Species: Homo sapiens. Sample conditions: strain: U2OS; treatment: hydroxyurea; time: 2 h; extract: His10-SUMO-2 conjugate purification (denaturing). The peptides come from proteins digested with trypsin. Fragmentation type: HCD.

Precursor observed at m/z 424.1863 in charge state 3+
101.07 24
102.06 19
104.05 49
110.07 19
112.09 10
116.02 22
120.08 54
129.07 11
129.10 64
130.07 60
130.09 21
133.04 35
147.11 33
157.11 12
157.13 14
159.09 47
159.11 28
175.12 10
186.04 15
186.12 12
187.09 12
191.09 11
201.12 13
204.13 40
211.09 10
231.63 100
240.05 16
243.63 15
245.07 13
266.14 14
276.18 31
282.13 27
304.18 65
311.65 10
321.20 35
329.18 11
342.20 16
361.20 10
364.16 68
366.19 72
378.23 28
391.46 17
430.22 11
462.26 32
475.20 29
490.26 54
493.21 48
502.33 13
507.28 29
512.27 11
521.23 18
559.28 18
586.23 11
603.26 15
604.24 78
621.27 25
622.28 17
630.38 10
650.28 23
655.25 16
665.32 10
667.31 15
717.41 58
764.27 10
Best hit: RFWC[Carbamidomethyl]QEC[Carbamidomethyl]GK, confident, 99%
PTMs: carbamidomethylation on C4 and carbamidomethylation on C7
Theoretical neutral mass: 1269.5383 Da
Mass error: -1.0 ppm
Matched intensity: 48%
Taxon: Homo sapiens
Order taken from the database: R1-F2
Peak labels:
m/z 101.07: imm(Q)
m/z 102.06: imm(E)
m/z 112.09: imm(R-NH3)
m/z 120.08: imm(F)
m/z 129.10: y1-H2O
m/z 130.09: y1-NH3
m/z 133.04: imm(C(cam))
m/z 147.11: y1
m/z 159.09: imm(W)
m/z 186.12: y2-H2O
m/z 204.13: y2
m/z 276.18: a2
m/z 304.18: b2
m/z 364.16: y3
m/z 462.26: a3
m/z 475.20: y4-H2O
m/z 490.26: b3
m/z 493.21: y4
m/z 603.26: y5-H2O
m/z 604.24: y5-NH3
m/z 621.27: y5
m/z 650.28: b4
m/z 764.27: y6-NH3